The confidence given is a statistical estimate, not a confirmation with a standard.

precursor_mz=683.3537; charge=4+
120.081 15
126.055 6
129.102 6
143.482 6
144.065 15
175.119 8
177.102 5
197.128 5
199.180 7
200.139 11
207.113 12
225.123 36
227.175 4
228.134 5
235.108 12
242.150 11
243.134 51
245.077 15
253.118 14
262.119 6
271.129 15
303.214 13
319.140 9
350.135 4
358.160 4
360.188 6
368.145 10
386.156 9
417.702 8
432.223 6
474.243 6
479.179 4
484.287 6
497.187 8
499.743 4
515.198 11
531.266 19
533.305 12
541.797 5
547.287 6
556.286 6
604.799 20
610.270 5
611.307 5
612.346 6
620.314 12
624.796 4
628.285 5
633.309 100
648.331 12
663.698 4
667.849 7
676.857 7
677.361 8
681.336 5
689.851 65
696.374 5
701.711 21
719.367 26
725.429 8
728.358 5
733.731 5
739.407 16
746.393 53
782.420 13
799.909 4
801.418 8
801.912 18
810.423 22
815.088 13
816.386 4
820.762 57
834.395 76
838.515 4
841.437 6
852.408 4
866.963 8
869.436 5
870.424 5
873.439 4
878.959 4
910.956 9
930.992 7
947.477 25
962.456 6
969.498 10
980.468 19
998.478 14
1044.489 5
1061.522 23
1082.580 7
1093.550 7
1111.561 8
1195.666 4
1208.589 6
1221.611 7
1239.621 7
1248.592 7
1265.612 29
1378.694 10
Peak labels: no ion series assigned
Candidate: no reliable match
Neutral mass: 2729.386 Da

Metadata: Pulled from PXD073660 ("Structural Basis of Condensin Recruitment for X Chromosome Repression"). The sample was sourced from Caenorhabditis elegans. Conditions of this sample: treatment: BS3 cross-linking; dose: 0.5 mM BS3; extract: in-gel trypsin digest of cross-linked bands. Digested with trypsin. MS/MS acquired on Orbitrap Ascend.